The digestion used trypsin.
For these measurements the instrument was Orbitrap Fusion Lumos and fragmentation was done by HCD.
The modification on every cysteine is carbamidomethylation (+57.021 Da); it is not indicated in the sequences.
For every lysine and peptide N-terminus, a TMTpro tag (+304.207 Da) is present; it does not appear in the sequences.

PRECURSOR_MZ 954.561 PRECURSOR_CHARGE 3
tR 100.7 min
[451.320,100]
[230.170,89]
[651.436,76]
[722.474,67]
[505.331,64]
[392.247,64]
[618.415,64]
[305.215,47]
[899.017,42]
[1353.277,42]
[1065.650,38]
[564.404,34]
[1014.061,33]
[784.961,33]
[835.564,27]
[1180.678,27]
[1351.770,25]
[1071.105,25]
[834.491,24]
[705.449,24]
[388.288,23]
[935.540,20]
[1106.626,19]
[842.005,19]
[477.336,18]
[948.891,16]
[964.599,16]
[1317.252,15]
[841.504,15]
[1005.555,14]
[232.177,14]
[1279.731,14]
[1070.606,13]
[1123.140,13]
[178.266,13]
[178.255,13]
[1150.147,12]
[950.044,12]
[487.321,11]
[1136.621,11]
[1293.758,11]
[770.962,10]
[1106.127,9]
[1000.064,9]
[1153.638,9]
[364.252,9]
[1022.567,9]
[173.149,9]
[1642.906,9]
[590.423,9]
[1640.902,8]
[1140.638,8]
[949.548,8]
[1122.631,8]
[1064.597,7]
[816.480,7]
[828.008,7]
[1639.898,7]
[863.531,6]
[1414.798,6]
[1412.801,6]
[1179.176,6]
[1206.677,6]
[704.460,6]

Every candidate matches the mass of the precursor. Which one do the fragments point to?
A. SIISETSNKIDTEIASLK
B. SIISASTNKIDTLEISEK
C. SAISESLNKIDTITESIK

Answer: A
Count of matched b and y ions: 27 for A, 11 for B and 5 for C.

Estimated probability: 99%
Peak annotations: 305.215 intact tag, 364.252 a1, 392.247 b1, 451.320 y1, 477.336 a2, 487.321 b2-H2O, 505.331 b2, 564.404 y2, 590.423 a3, 618.415 b3, 651.436 y3, 704.460 y4-H2O, 705.449 b4, 722.474 y4, 784.961 b9(2+), 816.480 b5-H2O, 834.491 b5, 835.564 y5, 841.504 b10(2+), 842.005 b10(2+) 13C, 863.531 y10(2+), 899.017 b11(2+), 935.540 b6, 948.891 precursor-NH3(3+), 949.548 b12(2+), 950.044 b12(2+) 13C, 964.599 y6, 1005.555 b13-NH3(2+), 1014.061 b13(2+), 1022.567 b7, 1065.650 y7, 1070.606 b14(2+), 1071.105 b14(2+) 13C, 1106.127 b15(2+), 1106.626 b15(2+) 13C, 1122.631 y15(2+), 1123.140 y15(2+) 13C, 1136.621 b8, 1140.638 b16-H2O(2+), 1179.176 y16(2+), 1180.678 y8, 1293.758 y9